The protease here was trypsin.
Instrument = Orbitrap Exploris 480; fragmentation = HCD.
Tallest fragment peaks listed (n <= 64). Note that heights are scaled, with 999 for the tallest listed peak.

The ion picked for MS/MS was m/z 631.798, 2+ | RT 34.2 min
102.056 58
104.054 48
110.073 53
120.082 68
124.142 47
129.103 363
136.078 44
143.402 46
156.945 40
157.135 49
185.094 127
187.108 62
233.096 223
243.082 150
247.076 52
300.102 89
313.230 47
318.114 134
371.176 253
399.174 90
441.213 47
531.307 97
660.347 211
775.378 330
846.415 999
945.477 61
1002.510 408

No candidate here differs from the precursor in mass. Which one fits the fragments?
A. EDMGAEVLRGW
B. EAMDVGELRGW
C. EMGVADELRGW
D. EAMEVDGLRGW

Answer: C

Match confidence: 99%
Ion assignments: 531.31 = y4, 660.35 = y5 +E, 775.38 = y6 +D, 846.42 = y7 +A, 945.48 = y8 +V, 1002.51 = y9 +G, 318.11 = b3 +EMG, 243.08 = b2-H2O, 300.10 = b3-H2O, 399.17 = b4-H2O, 102.06 = a1, 233.10 = a2, 104.05 = immonium M